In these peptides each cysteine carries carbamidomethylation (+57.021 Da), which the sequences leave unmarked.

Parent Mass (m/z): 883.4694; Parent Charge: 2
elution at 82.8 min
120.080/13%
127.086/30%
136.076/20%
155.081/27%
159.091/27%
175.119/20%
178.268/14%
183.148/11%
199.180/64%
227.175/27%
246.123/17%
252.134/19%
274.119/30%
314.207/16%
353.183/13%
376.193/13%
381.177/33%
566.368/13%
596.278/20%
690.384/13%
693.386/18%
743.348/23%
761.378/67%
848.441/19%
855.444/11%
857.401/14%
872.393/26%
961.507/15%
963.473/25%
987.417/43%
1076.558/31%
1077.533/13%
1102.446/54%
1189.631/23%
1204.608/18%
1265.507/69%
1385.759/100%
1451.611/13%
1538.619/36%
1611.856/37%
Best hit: GPPEPVLLDSSSILADR (almost certain)
Modified residues: none
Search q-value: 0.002
Precursor neutral mass: 1764.924 Da
Stretches of unproven order: G1-P2, P5-V6, S10-D16
Explained peaks: {"a2": 127.086, "b2": 155.081, "y1": 175.119, "b3": 252.134, "internal SIL": 314.207, "a4": 353.183, "b4": 381.177, "b7": 690.384, "y13²⁺": 693.386, "y8": 848.441, "y9": 963.473, "y10": 1076.558, "y11": 1189.631, "y13": 1385.759, "y15": 1611.856}

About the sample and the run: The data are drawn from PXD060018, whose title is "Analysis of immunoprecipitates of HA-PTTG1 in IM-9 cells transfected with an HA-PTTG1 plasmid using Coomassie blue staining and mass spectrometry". In terms of species, the sample is from Homo sapiens. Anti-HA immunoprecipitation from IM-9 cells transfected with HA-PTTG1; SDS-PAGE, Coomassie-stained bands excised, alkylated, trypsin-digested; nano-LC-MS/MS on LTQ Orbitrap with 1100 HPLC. Sample details: strain: IM-9; material: cells; genotype: overexpression of HA-PTTG1; treatment: anti-HA immunoprecipitation (bait HA-PTTG1); extract: anti-HA agarose immunoprecipitate, SDS-PAGE gel bands. The proteins were cleaved with trypsin. Precursors were fragmented using HCD; instrument: LTQ Orbitrap.